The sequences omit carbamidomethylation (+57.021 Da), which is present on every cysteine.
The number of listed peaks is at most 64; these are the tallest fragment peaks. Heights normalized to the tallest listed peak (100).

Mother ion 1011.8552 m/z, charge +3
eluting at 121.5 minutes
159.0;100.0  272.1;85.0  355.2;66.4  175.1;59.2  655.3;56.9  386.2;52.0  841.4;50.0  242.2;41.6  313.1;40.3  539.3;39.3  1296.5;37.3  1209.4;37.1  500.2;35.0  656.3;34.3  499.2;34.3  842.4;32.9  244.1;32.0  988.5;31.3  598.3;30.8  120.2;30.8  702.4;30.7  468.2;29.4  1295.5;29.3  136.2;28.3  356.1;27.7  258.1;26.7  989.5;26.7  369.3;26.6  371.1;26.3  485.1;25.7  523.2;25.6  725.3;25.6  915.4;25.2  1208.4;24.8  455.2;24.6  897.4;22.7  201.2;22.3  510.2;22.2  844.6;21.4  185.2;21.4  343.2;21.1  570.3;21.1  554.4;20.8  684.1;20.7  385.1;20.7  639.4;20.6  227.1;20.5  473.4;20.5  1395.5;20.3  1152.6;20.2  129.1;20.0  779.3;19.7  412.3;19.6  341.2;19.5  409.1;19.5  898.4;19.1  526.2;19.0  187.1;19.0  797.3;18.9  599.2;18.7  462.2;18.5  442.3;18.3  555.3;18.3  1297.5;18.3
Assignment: LQAATTDLTPEQLAWVSGYFWGVLNPR
Est. probability: 99%
Alternatives: none found
PTMs: none
Theoretical neutral mass: 3032.5396 Da
Precursor mass error: +1.4 ppm
Share of listed intensity explained: 42%
Backbone bonds with an ion: 13 of 26
Precursor neutral mass: 3032.544 Da
Residues the ladder does not order: L1-Q2, A4-T5, T6-T9, P10-V16, S17-Y19
Peak assignments:
159.0;100.0[imm. W]  272.1;85.0[y2]  355.2;66.4[n/a]  175.1;59.2[y1]  655.3;56.9[y6]  386.2;52.0[y3]  841.4;50.0[y7]  242.2;41.6[b2]  313.1;40.3[b3]  539.3;39.3[n/a]  1296.5;37.3[n/a]  1209.4;37.1[n/a]  500.2;35.0[n/a]  656.3;34.3[n/a]  499.2;34.3[y4]  842.4;32.9[y7 isotope]  244.1;32.0[n/a]  988.5;31.3[y8]  598.3;30.8[y5]  120.2;30.8[imm. F]  702.4;30.7[n/a]  468.2;29.4[b5-NH3]  1295.5;29.3[y11]  136.2;28.3[n/a]  356.1;27.7[n/a]  258.1;26.7[n/a]  989.5;26.7[n/a]  369.3;26.6[n/a]  371.1;26.3[n/a]  485.1;25.7[b5]  523.2;25.6[n/a]  725.3;25.6[n/a]  915.4;25.2[b9]  1208.4;24.8[n/a]  455.2;24.6[n/a]  897.4;22.7[b9-H2O]  201.2;22.3[n/a]  510.2;22.2[n/a]  844.6;21.4[n/a]  185.2;21.4[n/a]  343.2;21.1[n/a]  570.3;21.1[n/a]  554.4;20.8[n/a]  684.1;20.7[n/a]  385.1;20.7[n/a]  639.4;20.6[n/a]  227.1;20.5[n/a]  473.4;20.5[n/a]  1395.5;20.3[n/a]  1152.6;20.2[n/a]  129.1;20.0[n/a]  779.3;19.7[n/a]  412.3;19.6[n/a]  341.2;19.5[n/a]  409.1;19.5[n/a]  898.4;19.1[n/a]  526.2;19.0[n/a]  187.1;19.0[n/a]  797.3;18.9[b8-NH3]  599.2;18.7[n/a]  462.2;18.5[n/a]  442.3;18.3[n/a]  555.3;18.3[n/a]  1297.5;18.3[n/a]

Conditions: Origin (species): Salmonella phage SPN3US. Conditions of this sample: material: cells; medium: M9CA medium with glucose. Peptides were generated by digestion with trypsin. The spectra were recorded on Orbitrap Fusion Lumos. Fragment tolerance: 0.5 m/z.